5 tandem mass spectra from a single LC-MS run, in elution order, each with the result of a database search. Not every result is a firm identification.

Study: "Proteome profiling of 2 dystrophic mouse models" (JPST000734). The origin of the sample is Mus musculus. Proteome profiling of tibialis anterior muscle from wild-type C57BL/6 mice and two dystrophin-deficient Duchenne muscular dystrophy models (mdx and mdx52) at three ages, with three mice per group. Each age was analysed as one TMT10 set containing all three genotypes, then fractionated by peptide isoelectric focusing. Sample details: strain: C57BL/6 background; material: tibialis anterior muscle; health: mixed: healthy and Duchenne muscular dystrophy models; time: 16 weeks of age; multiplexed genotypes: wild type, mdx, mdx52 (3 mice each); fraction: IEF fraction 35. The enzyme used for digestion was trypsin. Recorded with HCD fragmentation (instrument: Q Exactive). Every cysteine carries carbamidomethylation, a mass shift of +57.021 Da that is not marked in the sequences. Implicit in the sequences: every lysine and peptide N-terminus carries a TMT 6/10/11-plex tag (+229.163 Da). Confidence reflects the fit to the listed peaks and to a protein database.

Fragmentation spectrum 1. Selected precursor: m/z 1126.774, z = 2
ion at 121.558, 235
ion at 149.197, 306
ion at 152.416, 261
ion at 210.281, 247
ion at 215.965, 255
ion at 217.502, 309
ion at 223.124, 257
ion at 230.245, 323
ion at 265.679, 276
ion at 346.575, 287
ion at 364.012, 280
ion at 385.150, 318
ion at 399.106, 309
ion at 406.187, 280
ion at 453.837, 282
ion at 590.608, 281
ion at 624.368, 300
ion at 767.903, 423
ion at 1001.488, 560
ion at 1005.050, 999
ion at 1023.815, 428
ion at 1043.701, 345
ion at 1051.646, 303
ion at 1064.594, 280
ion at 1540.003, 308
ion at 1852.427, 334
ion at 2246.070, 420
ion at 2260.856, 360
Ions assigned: no ion series assigned
Likeliest peptide: unassigned
Observed mass: 2251.533 Da

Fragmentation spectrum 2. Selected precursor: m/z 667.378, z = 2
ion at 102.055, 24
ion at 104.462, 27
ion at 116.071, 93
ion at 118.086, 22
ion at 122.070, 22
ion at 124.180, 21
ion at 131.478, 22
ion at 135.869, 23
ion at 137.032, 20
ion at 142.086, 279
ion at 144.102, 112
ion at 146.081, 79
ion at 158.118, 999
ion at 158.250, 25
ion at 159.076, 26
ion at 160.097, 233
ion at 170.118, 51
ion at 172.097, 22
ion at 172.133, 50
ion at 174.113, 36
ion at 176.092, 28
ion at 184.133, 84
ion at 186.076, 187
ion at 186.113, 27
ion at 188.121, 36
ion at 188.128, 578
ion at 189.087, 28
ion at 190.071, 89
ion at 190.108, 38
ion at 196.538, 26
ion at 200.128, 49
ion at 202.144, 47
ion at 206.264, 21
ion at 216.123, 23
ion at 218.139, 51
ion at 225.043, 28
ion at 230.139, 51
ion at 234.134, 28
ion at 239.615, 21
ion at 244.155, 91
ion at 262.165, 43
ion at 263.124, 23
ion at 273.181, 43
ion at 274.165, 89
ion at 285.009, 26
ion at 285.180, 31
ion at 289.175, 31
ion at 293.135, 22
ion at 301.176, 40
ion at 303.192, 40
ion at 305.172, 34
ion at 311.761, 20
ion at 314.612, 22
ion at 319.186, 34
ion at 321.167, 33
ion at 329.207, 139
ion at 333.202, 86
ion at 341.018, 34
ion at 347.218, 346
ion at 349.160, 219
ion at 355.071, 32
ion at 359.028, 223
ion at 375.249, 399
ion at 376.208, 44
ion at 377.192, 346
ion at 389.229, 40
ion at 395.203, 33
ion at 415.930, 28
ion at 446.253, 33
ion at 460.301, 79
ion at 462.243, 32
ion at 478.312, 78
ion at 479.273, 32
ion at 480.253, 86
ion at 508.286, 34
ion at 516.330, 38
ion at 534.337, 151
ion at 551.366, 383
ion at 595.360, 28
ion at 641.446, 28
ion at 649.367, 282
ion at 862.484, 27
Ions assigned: no ion series assigned
Likeliest peptide: no peptide assigned
Observed mass: 1332.741 Da

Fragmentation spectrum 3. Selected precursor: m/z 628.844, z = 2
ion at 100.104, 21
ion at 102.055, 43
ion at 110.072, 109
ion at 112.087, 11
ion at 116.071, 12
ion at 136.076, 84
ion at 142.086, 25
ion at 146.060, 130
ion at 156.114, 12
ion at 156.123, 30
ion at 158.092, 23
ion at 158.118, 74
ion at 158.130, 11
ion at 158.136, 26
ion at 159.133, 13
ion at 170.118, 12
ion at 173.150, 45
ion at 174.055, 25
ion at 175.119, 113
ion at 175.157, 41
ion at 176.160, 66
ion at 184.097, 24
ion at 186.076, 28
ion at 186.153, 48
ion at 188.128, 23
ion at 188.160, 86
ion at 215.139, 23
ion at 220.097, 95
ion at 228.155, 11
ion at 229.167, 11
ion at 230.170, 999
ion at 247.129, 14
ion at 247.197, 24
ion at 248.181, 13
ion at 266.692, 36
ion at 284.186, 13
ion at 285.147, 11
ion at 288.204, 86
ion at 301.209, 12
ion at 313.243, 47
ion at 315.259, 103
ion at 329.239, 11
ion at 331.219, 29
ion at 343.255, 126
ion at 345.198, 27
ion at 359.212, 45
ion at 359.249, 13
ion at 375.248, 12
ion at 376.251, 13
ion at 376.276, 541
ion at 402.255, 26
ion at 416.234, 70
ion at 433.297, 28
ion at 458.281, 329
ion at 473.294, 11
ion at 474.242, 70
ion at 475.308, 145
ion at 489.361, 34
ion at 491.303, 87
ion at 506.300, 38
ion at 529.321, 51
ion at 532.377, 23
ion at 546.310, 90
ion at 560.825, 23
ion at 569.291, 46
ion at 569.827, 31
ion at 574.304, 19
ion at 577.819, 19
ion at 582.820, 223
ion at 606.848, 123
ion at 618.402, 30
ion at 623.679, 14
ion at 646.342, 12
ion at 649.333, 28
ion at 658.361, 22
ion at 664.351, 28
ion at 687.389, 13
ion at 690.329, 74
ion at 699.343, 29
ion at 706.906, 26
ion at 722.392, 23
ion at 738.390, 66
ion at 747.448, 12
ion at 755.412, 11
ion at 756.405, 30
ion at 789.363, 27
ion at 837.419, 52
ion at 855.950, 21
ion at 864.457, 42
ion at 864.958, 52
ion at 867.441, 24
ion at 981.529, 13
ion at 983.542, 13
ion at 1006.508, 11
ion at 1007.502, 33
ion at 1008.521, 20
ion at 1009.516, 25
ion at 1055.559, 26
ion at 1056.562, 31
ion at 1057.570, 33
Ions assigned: no ion series assigned
Likeliest peptide: no confident match
Observed mass: 1255.673 Da

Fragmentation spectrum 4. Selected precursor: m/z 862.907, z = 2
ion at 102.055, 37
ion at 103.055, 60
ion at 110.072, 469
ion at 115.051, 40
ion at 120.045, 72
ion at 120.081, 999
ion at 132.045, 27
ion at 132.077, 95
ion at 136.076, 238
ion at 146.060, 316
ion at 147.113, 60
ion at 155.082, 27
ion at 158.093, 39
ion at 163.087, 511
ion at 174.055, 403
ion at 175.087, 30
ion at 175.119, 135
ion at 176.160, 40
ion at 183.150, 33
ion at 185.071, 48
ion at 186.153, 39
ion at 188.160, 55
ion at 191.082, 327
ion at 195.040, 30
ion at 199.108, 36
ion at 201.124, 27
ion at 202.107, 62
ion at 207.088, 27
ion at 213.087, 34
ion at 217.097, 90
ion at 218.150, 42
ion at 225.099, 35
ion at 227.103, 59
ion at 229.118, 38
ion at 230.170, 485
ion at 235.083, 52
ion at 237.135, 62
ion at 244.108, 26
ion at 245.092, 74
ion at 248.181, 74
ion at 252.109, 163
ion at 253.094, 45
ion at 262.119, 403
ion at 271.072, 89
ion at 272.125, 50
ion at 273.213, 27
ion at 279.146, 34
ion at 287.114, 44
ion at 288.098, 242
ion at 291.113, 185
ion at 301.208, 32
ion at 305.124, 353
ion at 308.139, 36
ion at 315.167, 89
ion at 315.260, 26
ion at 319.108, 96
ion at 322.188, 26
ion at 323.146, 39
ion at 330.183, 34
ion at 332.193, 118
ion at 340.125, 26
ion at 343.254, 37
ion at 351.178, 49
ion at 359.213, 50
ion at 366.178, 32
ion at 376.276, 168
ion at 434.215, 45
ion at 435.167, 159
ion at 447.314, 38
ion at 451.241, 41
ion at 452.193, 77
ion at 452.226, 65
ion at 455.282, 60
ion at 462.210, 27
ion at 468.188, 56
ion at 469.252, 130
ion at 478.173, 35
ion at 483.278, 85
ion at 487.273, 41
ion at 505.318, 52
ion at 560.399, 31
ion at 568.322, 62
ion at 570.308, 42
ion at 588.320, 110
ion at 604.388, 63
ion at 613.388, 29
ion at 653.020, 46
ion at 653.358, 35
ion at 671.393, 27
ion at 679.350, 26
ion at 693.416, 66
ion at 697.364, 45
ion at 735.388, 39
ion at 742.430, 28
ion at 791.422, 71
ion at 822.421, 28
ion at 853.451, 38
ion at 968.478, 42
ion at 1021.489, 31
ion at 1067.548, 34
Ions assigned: no ion series assigned
Likeliest peptide: none found
Observed mass: 1723.799 Da

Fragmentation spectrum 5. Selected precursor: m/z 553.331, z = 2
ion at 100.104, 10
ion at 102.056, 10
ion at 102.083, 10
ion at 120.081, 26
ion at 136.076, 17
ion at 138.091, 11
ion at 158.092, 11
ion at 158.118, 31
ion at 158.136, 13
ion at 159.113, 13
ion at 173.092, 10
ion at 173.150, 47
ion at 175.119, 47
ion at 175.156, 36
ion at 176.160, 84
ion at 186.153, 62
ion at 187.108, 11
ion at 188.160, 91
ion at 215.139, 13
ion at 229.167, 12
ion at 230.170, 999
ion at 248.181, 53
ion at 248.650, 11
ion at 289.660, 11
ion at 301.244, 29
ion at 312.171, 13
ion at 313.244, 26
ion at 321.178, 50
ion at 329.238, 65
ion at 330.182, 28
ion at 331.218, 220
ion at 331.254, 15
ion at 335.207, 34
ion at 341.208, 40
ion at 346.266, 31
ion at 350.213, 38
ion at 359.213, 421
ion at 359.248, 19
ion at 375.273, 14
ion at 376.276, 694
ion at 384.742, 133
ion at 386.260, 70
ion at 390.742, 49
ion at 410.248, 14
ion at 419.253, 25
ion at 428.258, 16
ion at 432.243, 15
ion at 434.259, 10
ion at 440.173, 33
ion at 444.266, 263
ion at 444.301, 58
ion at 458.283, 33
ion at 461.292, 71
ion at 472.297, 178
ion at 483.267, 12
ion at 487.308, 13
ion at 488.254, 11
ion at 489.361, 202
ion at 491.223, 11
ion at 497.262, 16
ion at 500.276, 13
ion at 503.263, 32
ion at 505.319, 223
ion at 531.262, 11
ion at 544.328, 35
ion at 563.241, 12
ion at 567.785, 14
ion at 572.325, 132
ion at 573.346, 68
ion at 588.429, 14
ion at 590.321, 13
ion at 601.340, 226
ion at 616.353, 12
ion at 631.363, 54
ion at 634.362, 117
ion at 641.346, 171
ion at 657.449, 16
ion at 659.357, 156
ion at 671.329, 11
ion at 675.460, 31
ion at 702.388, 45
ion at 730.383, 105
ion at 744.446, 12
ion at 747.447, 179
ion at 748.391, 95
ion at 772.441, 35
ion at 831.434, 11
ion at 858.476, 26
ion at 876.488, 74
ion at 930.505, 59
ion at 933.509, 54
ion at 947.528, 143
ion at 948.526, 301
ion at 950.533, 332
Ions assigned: no ion series assigned
Likeliest peptide: no reliable match
Observed mass: 1104.647 Da